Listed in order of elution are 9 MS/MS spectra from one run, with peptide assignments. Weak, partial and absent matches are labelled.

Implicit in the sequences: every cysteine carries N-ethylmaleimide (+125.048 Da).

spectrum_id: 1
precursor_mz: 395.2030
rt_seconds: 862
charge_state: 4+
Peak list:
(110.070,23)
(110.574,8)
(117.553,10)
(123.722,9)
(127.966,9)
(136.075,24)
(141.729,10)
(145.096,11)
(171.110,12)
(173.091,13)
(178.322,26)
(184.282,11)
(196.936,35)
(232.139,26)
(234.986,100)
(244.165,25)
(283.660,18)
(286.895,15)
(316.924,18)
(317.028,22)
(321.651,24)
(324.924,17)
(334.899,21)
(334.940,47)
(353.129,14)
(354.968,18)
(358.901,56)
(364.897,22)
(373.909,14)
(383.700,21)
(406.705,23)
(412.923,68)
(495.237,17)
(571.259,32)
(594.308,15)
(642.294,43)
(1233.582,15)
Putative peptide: GHRGSVTAAVASHDGR
Reliability: 90%
Fragment ions: 642.294 y6+; 571.259 y5+; 232.139 y2+; 321.651 y6++; 110.070 imm. H; 406.705 y8++; 383.700 b8++; 495.237 b5+; 594.308 b6+

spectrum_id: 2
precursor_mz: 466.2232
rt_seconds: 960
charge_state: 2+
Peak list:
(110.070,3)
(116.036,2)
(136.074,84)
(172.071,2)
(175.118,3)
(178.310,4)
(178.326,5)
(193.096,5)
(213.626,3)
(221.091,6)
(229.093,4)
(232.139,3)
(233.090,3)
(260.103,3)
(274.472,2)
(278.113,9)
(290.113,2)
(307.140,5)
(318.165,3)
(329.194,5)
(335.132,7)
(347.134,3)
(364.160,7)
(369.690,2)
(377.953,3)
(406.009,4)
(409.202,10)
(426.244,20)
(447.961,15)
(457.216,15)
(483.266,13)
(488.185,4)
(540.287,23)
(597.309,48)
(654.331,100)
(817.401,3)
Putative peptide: GGYGGGGPPGR
Reliability: 99%
Fragment ions: 654.331 y8+; 136.074 imm. Y; 597.309 y7+; 540.287 y6+; 426.244 y4+; 457.216 p-H2O++; 483.266 y5+; 409.202 y9++; 278.113 b3+; 335.132 b4+; 221.091 internal-GY; 307.140 a4+; 193.096 internal-GY-CO; 329.194 y3+; 488.185 b7-H2O+; 229.093 internal-GGGG; 260.103 b3-H2O+; 175.118 y1+; 232.139 y2+; 172.071 internal-GGG

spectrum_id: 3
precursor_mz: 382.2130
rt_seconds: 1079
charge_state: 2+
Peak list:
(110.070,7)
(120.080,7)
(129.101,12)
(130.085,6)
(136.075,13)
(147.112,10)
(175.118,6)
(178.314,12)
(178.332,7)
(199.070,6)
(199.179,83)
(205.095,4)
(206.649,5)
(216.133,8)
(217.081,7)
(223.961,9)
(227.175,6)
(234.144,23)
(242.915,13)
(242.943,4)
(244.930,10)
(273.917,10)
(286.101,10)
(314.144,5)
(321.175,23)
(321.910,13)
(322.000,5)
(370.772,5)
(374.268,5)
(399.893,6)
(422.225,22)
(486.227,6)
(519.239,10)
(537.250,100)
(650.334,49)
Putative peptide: LIDTSSK
Reliability: 98%
Fragment ions: 537.250 y5+; 199.179 a2+; 650.334 y6+; 234.144 y2+; 321.175 y3+; 422.225 y4+; 129.101 y1-H2O+; 519.239 y5-H2O+; 147.112 y1+; 216.133 y2-H2O+; 217.081 internal-DT; 130.085 y1-NH3+; 199.070 internal-DT-H2O; 227.175 b2+

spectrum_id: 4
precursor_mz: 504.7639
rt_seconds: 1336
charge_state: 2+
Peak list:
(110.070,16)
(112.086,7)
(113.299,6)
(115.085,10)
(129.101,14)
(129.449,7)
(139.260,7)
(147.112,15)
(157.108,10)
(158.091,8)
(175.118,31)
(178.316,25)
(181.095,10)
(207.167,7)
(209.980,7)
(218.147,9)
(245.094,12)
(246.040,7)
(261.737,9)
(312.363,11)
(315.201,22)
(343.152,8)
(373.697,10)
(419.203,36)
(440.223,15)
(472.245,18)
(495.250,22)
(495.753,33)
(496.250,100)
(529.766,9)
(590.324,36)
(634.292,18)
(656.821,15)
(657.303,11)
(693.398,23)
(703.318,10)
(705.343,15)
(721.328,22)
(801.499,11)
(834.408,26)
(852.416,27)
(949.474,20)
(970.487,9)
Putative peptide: none found

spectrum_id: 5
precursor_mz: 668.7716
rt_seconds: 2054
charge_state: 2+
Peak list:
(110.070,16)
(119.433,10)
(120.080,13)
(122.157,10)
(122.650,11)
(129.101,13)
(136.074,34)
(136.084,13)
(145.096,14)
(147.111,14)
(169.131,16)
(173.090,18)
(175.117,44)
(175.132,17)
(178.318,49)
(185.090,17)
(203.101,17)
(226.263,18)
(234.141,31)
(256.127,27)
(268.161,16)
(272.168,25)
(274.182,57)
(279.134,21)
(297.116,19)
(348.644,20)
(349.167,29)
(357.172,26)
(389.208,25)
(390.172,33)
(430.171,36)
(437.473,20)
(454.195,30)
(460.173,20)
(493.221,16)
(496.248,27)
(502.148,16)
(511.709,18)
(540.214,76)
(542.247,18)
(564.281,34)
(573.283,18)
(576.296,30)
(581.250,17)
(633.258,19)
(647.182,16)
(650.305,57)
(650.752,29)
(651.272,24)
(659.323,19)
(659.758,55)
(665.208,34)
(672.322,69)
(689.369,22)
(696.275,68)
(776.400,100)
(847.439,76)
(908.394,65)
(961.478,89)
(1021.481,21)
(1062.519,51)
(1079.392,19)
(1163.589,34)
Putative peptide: unassigned

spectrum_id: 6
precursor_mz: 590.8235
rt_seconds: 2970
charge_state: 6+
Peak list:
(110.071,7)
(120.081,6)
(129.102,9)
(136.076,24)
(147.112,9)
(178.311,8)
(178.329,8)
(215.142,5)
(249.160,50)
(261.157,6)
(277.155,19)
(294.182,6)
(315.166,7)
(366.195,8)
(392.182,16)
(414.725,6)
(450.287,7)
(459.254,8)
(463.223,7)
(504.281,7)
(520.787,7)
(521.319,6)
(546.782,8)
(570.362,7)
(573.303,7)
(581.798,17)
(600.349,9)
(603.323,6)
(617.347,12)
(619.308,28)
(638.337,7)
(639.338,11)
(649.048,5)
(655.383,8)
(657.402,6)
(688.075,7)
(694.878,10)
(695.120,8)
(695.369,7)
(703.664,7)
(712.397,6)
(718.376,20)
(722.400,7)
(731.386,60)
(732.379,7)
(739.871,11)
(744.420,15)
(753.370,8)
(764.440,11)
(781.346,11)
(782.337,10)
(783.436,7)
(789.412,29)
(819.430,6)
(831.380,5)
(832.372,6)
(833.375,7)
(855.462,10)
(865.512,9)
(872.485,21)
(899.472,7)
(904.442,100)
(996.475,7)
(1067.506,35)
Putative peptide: RPPVATAAPPKPPRQPSTLVGDTLDGHAGPVAGPSK
Reliability: 90%
Fragment ions: 789.412 y17++; 617.347 b18+++; 739.871 y16++; 764.440 b8+; 129.102 y1-H2O+; 147.112 y1+; 655.383 y7+; 546.782 y12++; 459.254 y5+; 110.071 imm. H; 783.436 y9+; 695.369 y8-NH3+; 450.287 b4+; 688.075 b20+++; 603.323 y13++; 521.319 b5+; 712.397 y8+

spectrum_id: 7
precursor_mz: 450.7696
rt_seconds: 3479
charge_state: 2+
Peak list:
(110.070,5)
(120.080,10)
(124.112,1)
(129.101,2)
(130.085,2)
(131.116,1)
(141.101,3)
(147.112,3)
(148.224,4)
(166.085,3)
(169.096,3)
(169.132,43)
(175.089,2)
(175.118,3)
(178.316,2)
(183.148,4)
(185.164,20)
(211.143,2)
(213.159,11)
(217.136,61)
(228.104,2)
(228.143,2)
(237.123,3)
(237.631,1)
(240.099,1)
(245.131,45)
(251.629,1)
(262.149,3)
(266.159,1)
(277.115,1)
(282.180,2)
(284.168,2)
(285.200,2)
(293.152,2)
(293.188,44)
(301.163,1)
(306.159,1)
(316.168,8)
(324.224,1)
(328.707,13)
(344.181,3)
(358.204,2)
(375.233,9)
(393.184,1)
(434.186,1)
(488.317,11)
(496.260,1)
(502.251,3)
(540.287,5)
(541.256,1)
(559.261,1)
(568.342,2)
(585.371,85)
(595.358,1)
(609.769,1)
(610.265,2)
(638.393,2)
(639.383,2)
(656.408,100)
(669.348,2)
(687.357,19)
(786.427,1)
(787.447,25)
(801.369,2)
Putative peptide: none found

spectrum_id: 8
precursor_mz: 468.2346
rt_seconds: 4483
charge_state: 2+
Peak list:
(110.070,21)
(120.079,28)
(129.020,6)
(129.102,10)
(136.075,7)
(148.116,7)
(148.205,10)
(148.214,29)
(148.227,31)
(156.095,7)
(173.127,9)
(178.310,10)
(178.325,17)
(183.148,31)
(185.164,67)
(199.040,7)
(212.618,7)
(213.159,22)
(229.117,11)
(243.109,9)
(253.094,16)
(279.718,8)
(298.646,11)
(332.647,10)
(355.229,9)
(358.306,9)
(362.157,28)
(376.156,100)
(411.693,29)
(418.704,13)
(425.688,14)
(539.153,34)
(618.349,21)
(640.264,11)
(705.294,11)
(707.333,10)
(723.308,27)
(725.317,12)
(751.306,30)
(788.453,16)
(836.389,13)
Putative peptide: unidentified

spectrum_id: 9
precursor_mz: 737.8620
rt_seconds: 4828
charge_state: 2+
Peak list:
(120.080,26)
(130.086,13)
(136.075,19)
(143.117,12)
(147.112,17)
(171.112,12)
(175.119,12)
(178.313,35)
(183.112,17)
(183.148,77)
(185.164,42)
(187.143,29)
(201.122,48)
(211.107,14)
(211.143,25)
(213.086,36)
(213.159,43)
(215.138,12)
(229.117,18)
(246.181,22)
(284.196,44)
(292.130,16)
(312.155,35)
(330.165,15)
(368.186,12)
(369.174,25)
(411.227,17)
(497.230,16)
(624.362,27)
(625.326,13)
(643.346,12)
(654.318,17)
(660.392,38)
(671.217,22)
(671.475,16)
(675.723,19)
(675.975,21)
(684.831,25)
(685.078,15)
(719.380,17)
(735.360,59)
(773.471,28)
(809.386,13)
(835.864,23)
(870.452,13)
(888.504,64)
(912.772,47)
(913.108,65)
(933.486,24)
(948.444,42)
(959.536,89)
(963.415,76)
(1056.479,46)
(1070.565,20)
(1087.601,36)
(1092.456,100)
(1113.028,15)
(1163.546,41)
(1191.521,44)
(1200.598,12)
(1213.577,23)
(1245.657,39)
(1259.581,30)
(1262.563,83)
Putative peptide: VLAVECPFANMR
Reliability: 95%
Fragment ions: 1092.456 y8+; 1262.563 y10+; 963.415 y7+; 735.360 y6+; 1191.521 y9+; 284.196 b3+; 213.159 b2+; 185.164 a2+; 120.080 imm. F; 175.119 y1+; 368.186 y6++

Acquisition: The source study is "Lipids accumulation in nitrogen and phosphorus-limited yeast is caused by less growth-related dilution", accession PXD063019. Organisms in this study: Yarrowia lipolytica and Rhodotorula toruloides. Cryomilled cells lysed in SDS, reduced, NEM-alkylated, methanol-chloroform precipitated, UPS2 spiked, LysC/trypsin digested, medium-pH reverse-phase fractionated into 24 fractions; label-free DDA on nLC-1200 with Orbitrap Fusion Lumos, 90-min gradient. Experimental condition: strain: IFO0880; material: cells; method: label-free data-dependent acquisition, Orbitrap Fusion Lumos. Protease for the digest: trypsin. How were the ions fragmented? By HCD.